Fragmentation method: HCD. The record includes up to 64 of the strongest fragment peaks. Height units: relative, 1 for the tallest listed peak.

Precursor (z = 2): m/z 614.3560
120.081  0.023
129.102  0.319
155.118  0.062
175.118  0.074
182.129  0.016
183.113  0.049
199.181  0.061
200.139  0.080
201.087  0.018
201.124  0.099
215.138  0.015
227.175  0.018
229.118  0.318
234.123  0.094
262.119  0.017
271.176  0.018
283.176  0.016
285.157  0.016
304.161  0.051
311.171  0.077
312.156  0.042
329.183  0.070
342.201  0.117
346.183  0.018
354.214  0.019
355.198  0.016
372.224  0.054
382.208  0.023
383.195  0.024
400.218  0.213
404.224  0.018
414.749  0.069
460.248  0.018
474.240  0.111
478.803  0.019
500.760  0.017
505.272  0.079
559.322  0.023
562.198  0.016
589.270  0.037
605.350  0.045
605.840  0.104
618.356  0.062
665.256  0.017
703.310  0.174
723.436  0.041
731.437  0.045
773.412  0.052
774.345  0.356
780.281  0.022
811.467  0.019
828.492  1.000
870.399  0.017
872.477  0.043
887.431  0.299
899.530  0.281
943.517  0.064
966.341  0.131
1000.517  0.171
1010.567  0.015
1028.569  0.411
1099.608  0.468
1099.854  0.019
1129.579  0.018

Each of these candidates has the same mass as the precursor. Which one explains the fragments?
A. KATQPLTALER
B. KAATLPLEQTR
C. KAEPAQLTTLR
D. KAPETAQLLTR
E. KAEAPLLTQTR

The answer is E. Compare the matched b and y ions: 6 for A, 7 for B, 7 for C, 4 for D and 14 for E.

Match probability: 0.99
Peak annotations: 175.12 -> y1; 182.13 -> b2-H2O; 183.11 -> b2-NH3; 199.18 -> int. LL-CO; 200.14 -> b2; 201.09 -> int. AE; 215.14 -> int. LT; 227.18 -> int. LL; 311.17 -> b3-H2O; 312.16 -> b3-NH3; 329.18 -> b3; 372.22 -> a4; 382.21 -> b4-H2O; 383.20 -> b4-NH3; 400.22 -> b4; 404.22 -> y3; 414.75 -> y7(2+); 505.27 -> y4; 605.35 -> parent-H2O(2+); 605.84 -> parent-NH3(2+); 618.36 -> y5; 723.44 -> b7; 731.44 -> y6; 811.47 -> y7-NH3; 828.49 -> y7; 899.53 -> y8; 1010.57 -> y9-H2O; 1028.57 -> y9; 1099.61 -> y10